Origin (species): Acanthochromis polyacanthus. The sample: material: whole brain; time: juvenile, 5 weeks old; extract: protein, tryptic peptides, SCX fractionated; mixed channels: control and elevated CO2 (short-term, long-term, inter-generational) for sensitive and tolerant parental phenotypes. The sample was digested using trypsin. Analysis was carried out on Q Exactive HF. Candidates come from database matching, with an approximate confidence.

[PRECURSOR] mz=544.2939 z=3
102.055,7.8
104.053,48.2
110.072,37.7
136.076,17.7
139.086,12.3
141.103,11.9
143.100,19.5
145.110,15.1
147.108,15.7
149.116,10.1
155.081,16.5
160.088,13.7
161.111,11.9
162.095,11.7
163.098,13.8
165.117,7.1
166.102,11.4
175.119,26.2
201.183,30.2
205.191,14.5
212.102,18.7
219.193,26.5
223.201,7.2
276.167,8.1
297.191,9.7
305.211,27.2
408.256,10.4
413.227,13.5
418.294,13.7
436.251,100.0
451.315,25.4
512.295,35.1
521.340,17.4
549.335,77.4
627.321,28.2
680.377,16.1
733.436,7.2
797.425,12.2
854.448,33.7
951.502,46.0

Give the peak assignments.
y1: 175.119
y2: 276.167
y3: 413.227
y4: 512.295
y5: 627.321
y7: 797.425
y8: 854.448
y9: 951.502
b1: 436.251
b2: 549.335
b3: 680.377
a1: 408.256
a2: 521.340
int(PG): 155.081
int(PGG): 212.102
imm M: 104.053
imm H: 110.072
whole tag: 305.211

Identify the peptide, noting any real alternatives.
[+304.2054]-MLMPGGIDVHTR
Reliability: firm

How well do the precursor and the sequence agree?
The calculated m/z is 544.2952, so the error is -2.4 ppm.

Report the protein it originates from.
Dihydropyrimidinase-related protein 2 (A0A3Q1GS24), residues 140 to 151 (other genes whose proteins hold it: 1).